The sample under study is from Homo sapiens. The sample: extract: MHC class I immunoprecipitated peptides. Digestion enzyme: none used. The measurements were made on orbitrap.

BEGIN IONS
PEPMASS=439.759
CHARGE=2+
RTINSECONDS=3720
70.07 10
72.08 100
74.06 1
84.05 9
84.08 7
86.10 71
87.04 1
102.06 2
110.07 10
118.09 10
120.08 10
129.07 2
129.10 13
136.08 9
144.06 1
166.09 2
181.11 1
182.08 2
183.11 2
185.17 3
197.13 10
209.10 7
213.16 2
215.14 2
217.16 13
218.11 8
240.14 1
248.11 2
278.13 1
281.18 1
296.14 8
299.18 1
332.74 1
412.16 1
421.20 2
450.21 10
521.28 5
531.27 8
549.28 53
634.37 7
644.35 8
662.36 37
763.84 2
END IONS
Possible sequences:
1. HASPGVLVV 99%
Mods: none
Cleavages seen: 6 of 8
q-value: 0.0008
Neutral mass: 877.503 Da
What each peak is:
ion	m/z
imm V	72.08
imm L/I	86.10
b6	549.28
b7	662.36
y2	217.16
y1	118.09
imm P	70.07
b5	450.21
imm H	110.07
b6-H2O	531.27
b3	296.14
b7-H2O	644.35
a7	634.37
b2	209.10
a6	521.28
internal VL-CO	185.17
internal VL	213.16
b3-H2O	278.13
a2	181.11